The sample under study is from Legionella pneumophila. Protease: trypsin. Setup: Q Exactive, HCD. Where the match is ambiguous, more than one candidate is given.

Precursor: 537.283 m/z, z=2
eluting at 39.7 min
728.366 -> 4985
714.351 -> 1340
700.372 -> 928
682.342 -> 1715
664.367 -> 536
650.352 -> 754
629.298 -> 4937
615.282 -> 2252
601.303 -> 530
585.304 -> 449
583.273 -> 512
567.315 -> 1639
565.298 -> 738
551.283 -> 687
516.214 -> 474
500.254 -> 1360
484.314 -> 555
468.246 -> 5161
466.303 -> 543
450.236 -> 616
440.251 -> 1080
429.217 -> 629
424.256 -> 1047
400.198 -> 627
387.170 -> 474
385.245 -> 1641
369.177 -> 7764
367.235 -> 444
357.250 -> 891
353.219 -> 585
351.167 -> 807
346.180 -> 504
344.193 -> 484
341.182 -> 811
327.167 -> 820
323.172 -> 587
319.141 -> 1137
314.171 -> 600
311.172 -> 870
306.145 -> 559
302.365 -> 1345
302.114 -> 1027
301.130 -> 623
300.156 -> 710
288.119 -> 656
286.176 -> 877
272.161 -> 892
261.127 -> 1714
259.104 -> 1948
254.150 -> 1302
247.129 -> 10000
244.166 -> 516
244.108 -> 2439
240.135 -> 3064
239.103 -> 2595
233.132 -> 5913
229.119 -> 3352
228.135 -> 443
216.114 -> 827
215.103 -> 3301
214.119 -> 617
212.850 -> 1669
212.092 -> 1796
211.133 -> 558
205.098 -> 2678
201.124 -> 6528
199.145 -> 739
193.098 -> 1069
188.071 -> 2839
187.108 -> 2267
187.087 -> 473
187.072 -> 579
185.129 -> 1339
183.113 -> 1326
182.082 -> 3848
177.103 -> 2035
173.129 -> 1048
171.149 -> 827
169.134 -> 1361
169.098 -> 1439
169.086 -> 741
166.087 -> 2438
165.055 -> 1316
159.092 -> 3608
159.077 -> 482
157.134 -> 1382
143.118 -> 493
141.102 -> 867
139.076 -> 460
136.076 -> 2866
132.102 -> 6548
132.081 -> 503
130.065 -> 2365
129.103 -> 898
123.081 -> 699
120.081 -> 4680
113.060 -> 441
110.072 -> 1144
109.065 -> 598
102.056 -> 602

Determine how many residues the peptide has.
The peptide has 10 residues.

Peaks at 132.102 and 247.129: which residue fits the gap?
The spacing comes out at 115.027. That corresponds to aspartate (D), residue mass 115.027.

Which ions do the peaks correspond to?
| m/z | ion |
|---|---|
| 132.102 | y1 |
| 247.129 | y2 |
| 261.127 | b2 |
| 429.217 | b4 |
| 500.254 | b5 |
| 629.298 | b6 |
| 728.366 | b7 |
| 229.119 | y2-18 |
| 565.298 | b6-64 |
| 664.367 | b7-64 |
| 233.132 | a2 |
| 601.303 | a6 |
| 700.372 | a7 |
| 240.135 | int PAA |
| 300.156 | int AEV |
| 314.171 | int VVD |
| 353.219 | int IPAA |
| 369.177 | int PAAE |
| 468.246 | int PAAEV |
| 567.315 | int PAAEVV |
| 102.056 | immonium E |

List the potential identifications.
M(+15.99)IPAAEVVDL
Confidence: almost certain, 99%
Competing matches: none found